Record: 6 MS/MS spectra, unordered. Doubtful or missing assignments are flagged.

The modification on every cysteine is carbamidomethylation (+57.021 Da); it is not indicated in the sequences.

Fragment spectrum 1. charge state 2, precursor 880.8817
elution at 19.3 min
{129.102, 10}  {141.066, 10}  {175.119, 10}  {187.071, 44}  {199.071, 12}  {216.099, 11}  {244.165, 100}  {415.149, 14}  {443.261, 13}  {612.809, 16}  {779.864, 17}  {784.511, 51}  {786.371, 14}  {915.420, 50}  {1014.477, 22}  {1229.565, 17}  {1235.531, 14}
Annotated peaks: y2 244.165, y4 443.261, y7 786.371, y8 915.420, y9 1014.477, y11 1229.565, b2 187.071, y1-H2O 129.102, internal-SQ 216.099
Peptide call: ADESESQVENNDAQPK
Probability: 90%

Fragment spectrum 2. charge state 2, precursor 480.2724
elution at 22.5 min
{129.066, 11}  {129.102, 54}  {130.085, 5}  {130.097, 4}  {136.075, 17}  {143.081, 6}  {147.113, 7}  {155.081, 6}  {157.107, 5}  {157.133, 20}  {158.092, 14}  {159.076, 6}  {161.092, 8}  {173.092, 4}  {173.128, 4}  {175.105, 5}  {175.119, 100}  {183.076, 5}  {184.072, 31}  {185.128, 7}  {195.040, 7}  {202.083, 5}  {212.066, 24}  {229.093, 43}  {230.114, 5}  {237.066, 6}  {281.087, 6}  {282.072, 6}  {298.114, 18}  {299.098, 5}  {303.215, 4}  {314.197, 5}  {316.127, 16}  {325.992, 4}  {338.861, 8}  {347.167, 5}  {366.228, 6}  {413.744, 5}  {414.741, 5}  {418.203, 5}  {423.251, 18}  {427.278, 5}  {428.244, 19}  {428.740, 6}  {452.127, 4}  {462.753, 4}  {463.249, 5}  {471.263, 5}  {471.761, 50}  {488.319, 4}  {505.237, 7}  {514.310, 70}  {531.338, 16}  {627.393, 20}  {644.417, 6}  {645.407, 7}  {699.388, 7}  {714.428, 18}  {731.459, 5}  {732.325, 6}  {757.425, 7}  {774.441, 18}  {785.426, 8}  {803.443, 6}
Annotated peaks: y1 175.119, y4 531.338, y5 644.417, y6 731.459, y6^2 366.228, y7^2 423.251, b2 229.093, b3 316.127, b7 785.426, y1-H2O 157.107, y1-NH3 158.092, y2-NH3 314.197, y3-NH3 427.278, y4-NH3 514.310, y5-NH3 627.393, y6-NH3 714.428, y7-NH3^2 414.741, b2-NH3 212.066, b3-H2O 298.114, b3-NH3 299.098, prec-H2O^2 471.263, prec-NH3^2 471.761, internal-NS-H2O 184.072, internal-NS 202.083
Peptide call: NNSLSLRR
Probability: 50%
Close rivals: NNSISLRR - 50%

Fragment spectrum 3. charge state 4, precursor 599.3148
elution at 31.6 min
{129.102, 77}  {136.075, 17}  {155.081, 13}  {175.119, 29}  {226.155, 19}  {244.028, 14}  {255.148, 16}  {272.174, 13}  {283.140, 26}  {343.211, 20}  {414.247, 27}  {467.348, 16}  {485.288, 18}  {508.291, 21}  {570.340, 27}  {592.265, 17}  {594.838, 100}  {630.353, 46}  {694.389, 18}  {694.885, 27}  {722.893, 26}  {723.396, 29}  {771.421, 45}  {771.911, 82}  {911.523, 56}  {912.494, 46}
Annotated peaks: y1 175.119, y2 272.174, y3 343.211, y4 414.247, y5 485.288, y13^2 594.838, y14^2 630.353, y15^2 694.389, y16^2 722.893, y17^2 771.421, y20^2 912.494, y2-NH3 255.148, internal-PG 155.081, internal-PK 226.155, internal-PGQ 283.140, internal-PKPGQ 508.291, y15^2+i 694.885, y16^2+i 723.396
Peptide call: EDTPKPGQPGQAPRPAGPGAAAAPR
Probability: 90%

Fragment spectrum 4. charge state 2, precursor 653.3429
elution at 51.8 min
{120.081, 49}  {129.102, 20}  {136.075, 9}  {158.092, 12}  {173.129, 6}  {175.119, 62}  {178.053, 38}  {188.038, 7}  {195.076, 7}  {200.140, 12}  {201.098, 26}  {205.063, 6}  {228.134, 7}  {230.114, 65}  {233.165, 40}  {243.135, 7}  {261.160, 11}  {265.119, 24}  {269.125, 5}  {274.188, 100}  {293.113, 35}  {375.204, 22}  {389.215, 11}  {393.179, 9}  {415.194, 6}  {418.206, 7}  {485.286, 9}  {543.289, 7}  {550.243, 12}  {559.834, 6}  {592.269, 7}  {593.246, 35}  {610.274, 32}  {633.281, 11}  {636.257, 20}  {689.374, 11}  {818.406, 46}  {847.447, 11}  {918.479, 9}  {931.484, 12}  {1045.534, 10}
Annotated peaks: y1 175.119, y2 274.188, y3 389.215, y5 633.281, y7 818.406, y8 931.484, y9 1045.534, b2 261.160, b3 375.204, y1-NH3 158.092, a2 233.165, internal-NL-CO 200.140, internal-NL 228.134, immonium F 120.081
Peptide call: LFNLGKEDDVR
Probability: 99%

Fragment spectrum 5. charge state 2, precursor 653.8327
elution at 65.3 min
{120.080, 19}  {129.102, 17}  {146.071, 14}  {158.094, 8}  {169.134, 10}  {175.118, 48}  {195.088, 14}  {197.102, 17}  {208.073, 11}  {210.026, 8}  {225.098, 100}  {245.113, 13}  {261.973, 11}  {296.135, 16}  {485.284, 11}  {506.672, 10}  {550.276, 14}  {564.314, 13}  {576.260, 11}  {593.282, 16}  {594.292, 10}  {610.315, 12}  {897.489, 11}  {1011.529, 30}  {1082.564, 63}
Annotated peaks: y1 175.118, y4 564.314, y7 897.489, y8 1011.529, y9 1082.564, y10^2 610.315, b2 225.098, b3 296.135, y1-NH3 158.094, a2 197.102, immonium F 120.080
Peptide call: SHANSFVEFLR
Probability: 99%

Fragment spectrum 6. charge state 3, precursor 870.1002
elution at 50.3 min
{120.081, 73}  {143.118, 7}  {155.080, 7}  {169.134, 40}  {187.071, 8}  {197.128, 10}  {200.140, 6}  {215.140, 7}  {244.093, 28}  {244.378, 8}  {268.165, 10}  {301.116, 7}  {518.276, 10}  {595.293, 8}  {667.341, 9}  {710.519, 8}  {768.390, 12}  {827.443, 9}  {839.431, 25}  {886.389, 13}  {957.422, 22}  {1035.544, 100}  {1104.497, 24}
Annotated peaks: y7 667.341, y8 768.390, y9 839.431, y11 1035.544, y11^2 518.276, b8 886.389, b9 957.422, b10 1104.497, internal-PV-CO 169.134, internal-GE 187.071, internal-PV 197.128, internal-GEG 244.093, internal-GIP 268.165, immonium F 120.081
Peptide call: EHNMLGGFAFIGEGIPVATGAAFSSK
Probability: 90%

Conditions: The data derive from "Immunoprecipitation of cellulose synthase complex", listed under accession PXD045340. The sample analysed here came from Arabidopsis thaliana. Digestion enzyme: trypsin. How were the spectra acquired? On Q Exactive, using HCD.